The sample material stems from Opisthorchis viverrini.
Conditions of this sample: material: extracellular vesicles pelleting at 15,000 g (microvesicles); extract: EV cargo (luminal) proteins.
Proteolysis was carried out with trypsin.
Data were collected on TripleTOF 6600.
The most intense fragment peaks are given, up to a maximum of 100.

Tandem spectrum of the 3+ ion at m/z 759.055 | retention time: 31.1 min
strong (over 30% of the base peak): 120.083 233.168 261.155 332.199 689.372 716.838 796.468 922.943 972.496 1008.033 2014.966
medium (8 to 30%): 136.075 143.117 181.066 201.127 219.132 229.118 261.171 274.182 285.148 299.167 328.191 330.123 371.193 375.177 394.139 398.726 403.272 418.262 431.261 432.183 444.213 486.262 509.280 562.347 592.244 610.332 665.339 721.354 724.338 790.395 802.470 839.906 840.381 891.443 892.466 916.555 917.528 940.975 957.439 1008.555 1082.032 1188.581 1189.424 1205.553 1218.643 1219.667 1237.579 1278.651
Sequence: LFAVNM[+15.9949]LQHM[+15.9949]AANLSENLVK
Posterior probability: 0.90
Elemental formula: C99H163N27O30S2
Explained intensity: 36%
Bonds covered: 6 of 19
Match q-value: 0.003
Precursor neutral mass: 2274.143 Da
Order not shown by the fragments: N5-N13, S15-K20
What each peak is: 120.083 [Imm-F], 233.168 [a2], 261.155 [b2], 299.167 [ANL internal], 332.199 [b3], 431.261 [b4], 689.372 [y6], 721.354 [y19+++], 802.470 [y7], 922.943 [y16++], 972.496 [y17++], 1188.581 [y11-NH3], 2014.966 [y18]